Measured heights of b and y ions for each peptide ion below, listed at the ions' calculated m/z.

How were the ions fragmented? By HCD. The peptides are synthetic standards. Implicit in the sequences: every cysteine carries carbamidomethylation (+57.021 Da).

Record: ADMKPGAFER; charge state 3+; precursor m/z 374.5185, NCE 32
175.119	17 "y1"
187.071	5 "b2"
226.119	6 "y3++"
304.162	5 "y2"
336.163	1 "b7++"
338.674	14 "y6++"
402.722	5 "y7++"
446.207	1 "b4"
451.230	7 "y3"
468.242	1 "y8++"
522.267	4 "y4"
525.755	1 "y9++"
579.289	16 "y5"
600.281	1 "b6"
671.318	1 "b7"
676.341	100 "y6"
804.436	3 "y7"

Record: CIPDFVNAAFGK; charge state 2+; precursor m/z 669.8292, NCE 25
204.134	1 "y2"
274.122	31 "b2"
351.203	1 "y3"
422.240	1 "y4"
493.277	1 "y5"
533.272	49 "y10++"
589.814	1 "y11++"
607.320	3 "y6"
633.270	1 "b5"
706.388	3 "y7"
853.457	4 "y8"
968.484	3 "y9"
1065.536	100 "y10"

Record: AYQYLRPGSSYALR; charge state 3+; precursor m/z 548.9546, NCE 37
175.119	25 "y1"
235.108	11 "b2"
261.655	1 "y4++"
288.203	2 "y2"
359.240	5 "y3"
363.166	3 "b3"
398.211	1 "b6++"
425.725	6 "y8++"
503.775	13 "y9++"
522.303	4 "y4"
560.317	29 "y10++"
609.336	4 "y5"
641.849	88 "y11++"
696.367	3 "y6"
705.878	100 "y12++"
753.389	5 "y7"
787.410	7 "y13++"
795.415	1 "b6"
850.442	45 "y8"
1123.553	3 "b10"

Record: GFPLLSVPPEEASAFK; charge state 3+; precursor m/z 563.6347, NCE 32
147.113	12 "y1"
205.097	6 "b2"
294.181	4 "y2"
302.150	2 "b3"
365.218	3 "y3"
415.234	1 "b4"
439.716	15 "y8++"
452.250	3 "y4"
488.243	100 "y9++"
523.287	4 "y5"
652.330	8 "y6"
714.419	3 "b7"
781.373	11 "y7"
878.425	42 "y8"
975.478	22 "y9"
1161.579	1 "y11"

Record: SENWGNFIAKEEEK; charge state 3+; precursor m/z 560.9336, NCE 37
147.113	29 "y1"
217.082	91 "b2"
276.155	28 "y2"
331.125	16 "b3"
331.671	2 "y5++"
367.190	5 "y6++"
405.198	16 "y3"
423.732	5 "y7++"
497.266	12 "y8++"
534.241	37 "y4"
554.288	9 "y9++"
582.798	32 "y10++"
662.336	39 "y5"
675.838	13 "y11++"
732.859	5 "y12++"
733.373	100 "y6"
835.337	1 "b7"
846.457	41 "y7"
993.525	16 "y8"
1107.568	9 "y9"
1147.553	7 "b10"
1164.589	28 "y10"

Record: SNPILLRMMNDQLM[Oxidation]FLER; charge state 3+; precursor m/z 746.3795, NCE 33
175.119	53 "y1"
202.082	79 "b2"
299.135	20 "b3"
304.162	15 "y2"
412.219	13 "b4"
412.720	5 "y6++"
417.246	16 "y3"
525.303	4 "b5"
534.263	3 "y8++"
564.314	33 "y4"
711.349	43 "y5"
763.895	5 "b13++"
800.376	15 "y12++"
824.433	27 "y6"
856.918	39 "y13++"
913.460	100 "y14++"
952.492	19 "y7"
970.002	33 "y15++"
1018.528	84 "y16++"
1056.569	3 "b9"
1067.519	11 "y8"
1181.562	4 "y9"
1443.643	4 "y11"

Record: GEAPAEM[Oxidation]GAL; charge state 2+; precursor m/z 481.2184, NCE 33
132.102	51 "y1"
187.071	100 "b2"
203.139	9 "y2"
258.108	20 "b3"
260.160	3 "y3"
355.161	6 "b4"
407.196	8 "y4"
426.198	3 "b5"
536.238	8 "y5"
555.241	7 "b6"
704.328	21 "y7"
759.298	16 "b8"
775.365	4 "y8"
830.335	5 "b9"

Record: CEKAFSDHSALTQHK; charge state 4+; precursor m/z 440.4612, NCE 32
147.113	100 "y1"
284.172	78 "y2"
290.081	38 "b2"
354.815	25 "b9+++"
378.494	15 "b10+++"
392.719	20 "y7++"
412.230	25 "y3"
418.175	24 "b3"
419.674	21 "b7++"
488.203	53 "b8++"
489.213	55 "b4"
513.278	80 "y4"
518.762	20 "y9++"
531.719	40 "b9++"
562.278	46 "y10++"
626.362	50 "y5"
635.812	37 "y11++"
671.331	33 "y12++"
784.431	29 "y7"

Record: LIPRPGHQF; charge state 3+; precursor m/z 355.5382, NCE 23
166.086	1 "y1"
227.175	7 "b2"
294.145	3 "y2"
371.193	1 "y6++"
419.720	100 "y7++"
431.204	1 "y3"
476.262	4 "y8++"
585.278	6 "y5"
741.379	1 "y6"
838.432	1 "y7"

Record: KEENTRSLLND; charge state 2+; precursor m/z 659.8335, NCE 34
134.045	8 "y1"
248.088	56 "y2"
258.145	15 "b2"
361.172	8 "y3"
379.693	5 "b6++"
387.187	10 "b3"
423.209	11 "b7++"
479.751	39 "b8++"
501.230	6 "b4"
536.293	38 "b9++"
593.315	39 "b10++"
717.389	9 "y6"
758.379	9 "b6"
818.437	22 "y7"
845.411	8 "b7"
932.480	39 "y8"
958.495	23 "b8"
1061.522	93 "y9"
1071.579	28 "b9"
1185.622	3 "b10"
1190.565	100 "y10"

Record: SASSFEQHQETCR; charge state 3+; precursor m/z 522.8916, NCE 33
159.076	46 "b2"
175.119	11 "y1"
246.108	6 "b3"
335.150	3 "y2"
415.682	16 "y6++"
436.197	10 "y3"
479.712	9 "y7++"
544.233	23 "y8++"
565.240	12 "y4"
566.239	3 "b10++"
609.251	5 "b6"
617.767	46 "y9++"
661.283	42 "y10++"
693.298	22 "y5"
696.778	10 "b12++"
704.799	100 "y11++"
740.318	7 "y12++"
830.357	16 "y6"
958.416	6 "y7"
1087.458	4 "y8"